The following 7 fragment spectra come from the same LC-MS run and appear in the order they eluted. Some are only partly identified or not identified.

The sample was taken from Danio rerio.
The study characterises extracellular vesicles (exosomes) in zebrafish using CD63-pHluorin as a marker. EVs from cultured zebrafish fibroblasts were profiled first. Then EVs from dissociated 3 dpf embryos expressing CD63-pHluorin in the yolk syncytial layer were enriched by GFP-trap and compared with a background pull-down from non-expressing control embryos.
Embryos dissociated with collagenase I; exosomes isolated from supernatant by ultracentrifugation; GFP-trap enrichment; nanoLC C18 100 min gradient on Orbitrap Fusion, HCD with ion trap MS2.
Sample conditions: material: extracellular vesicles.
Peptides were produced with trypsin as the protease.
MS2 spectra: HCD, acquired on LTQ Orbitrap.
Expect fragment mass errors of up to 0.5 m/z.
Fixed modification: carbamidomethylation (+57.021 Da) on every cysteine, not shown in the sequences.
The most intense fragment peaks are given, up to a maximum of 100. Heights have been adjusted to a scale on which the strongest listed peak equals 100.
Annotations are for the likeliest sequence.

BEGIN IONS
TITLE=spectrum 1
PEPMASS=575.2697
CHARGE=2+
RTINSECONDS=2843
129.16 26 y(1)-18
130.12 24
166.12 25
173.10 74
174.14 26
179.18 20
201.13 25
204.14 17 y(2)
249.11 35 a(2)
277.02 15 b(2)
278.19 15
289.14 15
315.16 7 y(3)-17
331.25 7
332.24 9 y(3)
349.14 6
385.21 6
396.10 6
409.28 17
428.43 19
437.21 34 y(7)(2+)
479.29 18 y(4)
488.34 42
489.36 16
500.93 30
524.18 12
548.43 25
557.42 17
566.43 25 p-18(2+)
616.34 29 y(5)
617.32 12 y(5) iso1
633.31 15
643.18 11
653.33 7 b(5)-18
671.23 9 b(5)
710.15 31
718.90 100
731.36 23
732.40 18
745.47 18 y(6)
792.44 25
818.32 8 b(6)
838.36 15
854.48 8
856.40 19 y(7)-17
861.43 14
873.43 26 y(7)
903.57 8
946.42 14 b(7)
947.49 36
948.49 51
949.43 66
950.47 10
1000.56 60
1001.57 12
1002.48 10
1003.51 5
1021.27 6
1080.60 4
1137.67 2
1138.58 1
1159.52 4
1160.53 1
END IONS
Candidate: FEQEHFQGK - 99%
Mods: none
Error: -0.2 ppm

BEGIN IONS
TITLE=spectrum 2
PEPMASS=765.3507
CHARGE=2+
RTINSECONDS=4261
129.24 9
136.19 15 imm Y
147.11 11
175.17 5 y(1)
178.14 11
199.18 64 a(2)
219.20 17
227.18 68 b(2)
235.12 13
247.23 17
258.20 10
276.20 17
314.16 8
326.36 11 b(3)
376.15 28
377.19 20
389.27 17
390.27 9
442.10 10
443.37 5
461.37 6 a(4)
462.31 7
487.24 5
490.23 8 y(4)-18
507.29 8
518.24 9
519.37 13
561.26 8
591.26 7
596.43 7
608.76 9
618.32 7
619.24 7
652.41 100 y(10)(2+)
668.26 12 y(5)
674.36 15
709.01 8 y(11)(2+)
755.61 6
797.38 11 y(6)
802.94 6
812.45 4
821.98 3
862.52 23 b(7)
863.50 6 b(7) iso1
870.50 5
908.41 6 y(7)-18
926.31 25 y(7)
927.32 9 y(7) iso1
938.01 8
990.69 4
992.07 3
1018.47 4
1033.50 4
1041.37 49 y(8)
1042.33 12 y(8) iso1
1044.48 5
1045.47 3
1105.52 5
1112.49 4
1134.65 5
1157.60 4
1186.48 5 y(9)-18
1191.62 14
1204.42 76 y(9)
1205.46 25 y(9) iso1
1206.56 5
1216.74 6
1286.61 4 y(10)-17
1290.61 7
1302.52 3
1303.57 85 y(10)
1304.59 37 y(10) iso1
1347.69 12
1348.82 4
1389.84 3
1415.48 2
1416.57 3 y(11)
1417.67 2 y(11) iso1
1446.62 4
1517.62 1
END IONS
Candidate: IIVYDEECFQ(+0.98)GR - 95%
Mods: deamidation on Q10
Error: +0.0 ppm

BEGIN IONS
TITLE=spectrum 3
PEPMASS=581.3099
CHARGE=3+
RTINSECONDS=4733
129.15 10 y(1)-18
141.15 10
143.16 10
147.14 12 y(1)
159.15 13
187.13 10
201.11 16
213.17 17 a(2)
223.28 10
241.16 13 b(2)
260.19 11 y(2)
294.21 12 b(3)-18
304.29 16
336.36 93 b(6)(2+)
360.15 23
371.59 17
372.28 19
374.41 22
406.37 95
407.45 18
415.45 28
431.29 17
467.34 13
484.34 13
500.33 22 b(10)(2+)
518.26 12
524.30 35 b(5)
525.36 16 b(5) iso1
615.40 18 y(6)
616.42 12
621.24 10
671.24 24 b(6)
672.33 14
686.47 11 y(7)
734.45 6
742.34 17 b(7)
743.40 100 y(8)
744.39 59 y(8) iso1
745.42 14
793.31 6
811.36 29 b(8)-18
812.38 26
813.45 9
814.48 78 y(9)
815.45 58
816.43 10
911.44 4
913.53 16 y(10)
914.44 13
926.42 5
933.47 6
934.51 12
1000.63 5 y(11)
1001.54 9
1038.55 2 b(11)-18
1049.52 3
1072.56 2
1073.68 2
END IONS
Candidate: (+26.02)-ITAPDM(+15.99)ASVAGAANVAIK - 75%; else other - 25%

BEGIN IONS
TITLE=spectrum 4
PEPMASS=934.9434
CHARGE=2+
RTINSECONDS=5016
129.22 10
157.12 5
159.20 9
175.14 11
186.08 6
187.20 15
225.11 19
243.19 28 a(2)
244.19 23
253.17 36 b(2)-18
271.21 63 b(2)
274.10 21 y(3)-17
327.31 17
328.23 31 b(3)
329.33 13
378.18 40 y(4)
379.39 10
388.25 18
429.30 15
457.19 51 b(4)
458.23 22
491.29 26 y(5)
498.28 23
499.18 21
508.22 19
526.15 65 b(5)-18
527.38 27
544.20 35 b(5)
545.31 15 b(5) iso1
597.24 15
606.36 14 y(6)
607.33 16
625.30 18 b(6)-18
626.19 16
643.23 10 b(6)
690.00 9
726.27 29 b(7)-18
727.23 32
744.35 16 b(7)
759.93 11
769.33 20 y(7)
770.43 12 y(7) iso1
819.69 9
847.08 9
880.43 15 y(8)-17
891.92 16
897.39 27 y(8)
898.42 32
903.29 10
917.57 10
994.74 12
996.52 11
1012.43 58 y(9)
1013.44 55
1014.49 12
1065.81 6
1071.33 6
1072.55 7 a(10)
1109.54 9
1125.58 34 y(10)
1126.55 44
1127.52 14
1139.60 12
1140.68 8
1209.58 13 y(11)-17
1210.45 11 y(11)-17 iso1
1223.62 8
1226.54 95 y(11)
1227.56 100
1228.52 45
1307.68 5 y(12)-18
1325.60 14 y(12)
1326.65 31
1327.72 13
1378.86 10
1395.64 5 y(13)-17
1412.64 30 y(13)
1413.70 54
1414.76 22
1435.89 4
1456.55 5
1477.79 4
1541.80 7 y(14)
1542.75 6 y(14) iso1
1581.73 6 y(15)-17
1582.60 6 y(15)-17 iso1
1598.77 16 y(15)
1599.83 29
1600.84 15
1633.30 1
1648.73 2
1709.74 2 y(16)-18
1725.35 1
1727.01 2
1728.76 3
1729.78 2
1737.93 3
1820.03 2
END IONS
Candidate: (+42.01)-VEGESVTLDQYDISGSK - 85%; else other - 15%
Mods: acetylation on the N-terminus
Error: +1.9 ppm

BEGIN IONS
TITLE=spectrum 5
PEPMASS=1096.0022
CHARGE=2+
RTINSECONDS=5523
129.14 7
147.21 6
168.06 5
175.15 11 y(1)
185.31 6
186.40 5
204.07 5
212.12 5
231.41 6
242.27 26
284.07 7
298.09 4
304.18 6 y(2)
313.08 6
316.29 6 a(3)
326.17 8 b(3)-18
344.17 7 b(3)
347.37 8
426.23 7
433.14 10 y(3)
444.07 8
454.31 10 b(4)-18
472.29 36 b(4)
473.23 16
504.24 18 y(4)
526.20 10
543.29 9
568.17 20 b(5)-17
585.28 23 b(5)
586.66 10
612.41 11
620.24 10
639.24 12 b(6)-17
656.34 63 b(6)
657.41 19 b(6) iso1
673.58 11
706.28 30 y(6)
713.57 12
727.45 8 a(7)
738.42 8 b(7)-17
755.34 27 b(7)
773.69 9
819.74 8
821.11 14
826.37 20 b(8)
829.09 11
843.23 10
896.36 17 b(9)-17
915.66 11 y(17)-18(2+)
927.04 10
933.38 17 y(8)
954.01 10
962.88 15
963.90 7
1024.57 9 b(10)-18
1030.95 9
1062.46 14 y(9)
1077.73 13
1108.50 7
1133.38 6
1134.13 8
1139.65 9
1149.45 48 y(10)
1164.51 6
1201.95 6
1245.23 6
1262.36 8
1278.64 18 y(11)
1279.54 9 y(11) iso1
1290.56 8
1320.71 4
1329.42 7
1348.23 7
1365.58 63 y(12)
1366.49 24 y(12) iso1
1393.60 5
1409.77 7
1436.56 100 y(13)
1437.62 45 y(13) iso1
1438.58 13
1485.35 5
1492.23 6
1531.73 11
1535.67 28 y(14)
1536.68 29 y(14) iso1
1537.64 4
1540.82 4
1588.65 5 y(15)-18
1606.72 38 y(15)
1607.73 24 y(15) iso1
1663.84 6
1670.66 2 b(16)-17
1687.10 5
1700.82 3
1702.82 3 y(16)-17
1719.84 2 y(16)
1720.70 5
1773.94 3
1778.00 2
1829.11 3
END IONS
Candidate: N(+0.98)DLQLAVASESENLSDAEER - 90%
Mods: deamidation on N1
Error: -1.2 ppm

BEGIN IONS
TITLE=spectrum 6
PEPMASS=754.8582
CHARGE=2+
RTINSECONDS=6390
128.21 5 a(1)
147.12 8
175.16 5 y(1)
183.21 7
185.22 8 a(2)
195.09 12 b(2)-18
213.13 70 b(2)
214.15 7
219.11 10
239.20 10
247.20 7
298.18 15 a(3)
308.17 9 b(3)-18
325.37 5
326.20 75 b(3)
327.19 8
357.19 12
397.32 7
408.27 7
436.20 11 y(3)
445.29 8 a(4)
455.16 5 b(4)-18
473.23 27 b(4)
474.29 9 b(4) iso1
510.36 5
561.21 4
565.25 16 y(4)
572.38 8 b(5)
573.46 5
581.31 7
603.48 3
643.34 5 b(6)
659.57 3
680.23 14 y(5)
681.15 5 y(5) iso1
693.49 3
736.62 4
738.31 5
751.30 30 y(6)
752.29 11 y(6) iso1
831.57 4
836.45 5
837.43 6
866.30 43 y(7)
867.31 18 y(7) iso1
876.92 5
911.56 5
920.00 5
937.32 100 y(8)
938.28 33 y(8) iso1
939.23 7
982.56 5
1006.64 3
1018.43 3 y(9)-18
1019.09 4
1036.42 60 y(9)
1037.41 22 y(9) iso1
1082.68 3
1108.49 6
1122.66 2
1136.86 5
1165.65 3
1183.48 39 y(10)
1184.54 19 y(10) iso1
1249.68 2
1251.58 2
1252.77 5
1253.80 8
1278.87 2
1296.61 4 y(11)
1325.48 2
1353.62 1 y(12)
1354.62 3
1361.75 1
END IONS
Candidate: (+42.01)-LGIFVADADETCR - 80%; else other - 20%

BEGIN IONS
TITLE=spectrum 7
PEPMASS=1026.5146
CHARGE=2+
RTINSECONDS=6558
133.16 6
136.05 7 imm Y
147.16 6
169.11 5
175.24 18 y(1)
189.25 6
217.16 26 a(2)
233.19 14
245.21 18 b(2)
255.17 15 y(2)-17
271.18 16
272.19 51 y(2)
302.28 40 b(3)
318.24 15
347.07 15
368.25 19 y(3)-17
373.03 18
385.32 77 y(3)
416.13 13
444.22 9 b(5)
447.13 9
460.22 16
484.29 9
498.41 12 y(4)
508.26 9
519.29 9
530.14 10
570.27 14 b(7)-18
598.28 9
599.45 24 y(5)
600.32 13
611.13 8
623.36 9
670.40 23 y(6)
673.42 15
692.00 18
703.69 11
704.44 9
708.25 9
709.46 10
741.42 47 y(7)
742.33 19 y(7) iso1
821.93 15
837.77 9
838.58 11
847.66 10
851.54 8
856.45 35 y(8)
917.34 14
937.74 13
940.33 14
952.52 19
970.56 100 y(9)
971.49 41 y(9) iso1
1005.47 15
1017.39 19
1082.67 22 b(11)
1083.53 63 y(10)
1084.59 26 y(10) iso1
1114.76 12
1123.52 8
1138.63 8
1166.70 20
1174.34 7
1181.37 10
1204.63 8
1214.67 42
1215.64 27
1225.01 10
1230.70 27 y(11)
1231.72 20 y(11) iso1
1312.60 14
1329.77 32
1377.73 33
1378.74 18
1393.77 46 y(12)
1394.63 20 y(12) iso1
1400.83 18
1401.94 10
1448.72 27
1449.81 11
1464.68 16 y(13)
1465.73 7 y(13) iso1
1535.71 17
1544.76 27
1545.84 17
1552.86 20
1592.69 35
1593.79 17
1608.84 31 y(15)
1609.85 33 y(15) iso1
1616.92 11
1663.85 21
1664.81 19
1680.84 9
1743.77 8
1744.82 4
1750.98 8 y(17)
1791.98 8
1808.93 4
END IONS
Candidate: MIGAAGSAYM(+15.99)INDAATILPR - 99%
Mods: oxidation on M10
Error: -1.6 ppm